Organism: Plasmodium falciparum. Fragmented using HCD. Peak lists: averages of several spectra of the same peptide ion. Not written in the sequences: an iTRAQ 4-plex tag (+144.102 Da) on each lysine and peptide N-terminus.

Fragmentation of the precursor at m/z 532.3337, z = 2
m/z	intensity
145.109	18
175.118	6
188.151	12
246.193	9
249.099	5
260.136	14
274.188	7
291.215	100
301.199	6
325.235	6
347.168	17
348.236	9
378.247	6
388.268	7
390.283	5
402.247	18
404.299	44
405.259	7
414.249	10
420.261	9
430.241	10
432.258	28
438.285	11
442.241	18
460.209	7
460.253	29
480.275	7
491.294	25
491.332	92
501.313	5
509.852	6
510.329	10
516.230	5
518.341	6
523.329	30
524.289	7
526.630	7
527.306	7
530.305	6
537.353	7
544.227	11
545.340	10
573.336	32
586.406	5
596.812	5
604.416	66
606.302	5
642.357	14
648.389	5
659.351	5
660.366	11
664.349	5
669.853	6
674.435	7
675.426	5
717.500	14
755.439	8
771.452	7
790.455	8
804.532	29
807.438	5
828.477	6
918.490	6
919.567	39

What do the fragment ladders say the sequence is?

Precursor m/z 532.3337 at 2+ works out to 1062.653 Da neutral mass.

Series: y; read from: C-terminus; start: water plus a proton (19.018):
y1 291.215: +272.197 = K(+144.10)
y2 404.299: +113.084 = L/I
y3 491.332: +87.033 = S
y4 604.416: +113.084 = L/I
y5 717.500: +113.084 = L/I
y6 804.532: +87.032 = S
Whole peptide (MH+) minus the last y ion: 259.13 = D with the terminal +144.10

Series: b; read from: N-terminus; start: a proton (1.007):
b1 260.136: +259.129 = D with the terminal +144.10
b2 347.168: +87.032 = S
b3 460.253: +113.085 = L/I
b4 573.336: +113.083 = L/I
b5 660.366: +87.030 = S
From the last b ion up to MH+ less water: 385.28 = possibly K(+144.10) + L/I

Match: DSLLSLK, calculated mass 1062.653 Da. Note that the steps do not separate L from I.

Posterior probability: 0.99
Assignments: [(145.109, "whole tag"), (260.136, "b1"), (274.188, "y1-NH3"), (291.215, "y1"), (347.168, "b2"), (404.299, "y2"), (432.258, "a3"), (442.241, "b3-H2O"), (460.253, "b3"), (491.332, "y3"), (523.329, "parent-H2O(2+)"), (545.340, "a4"), (573.336, "b4"), (586.406, "y4-H2O"), (604.416, "y4"), (642.357, "b5-H2O"), (660.366, "b5"), (717.500, "y5"), (755.439, "b6-H2O"), (804.532, "y6")]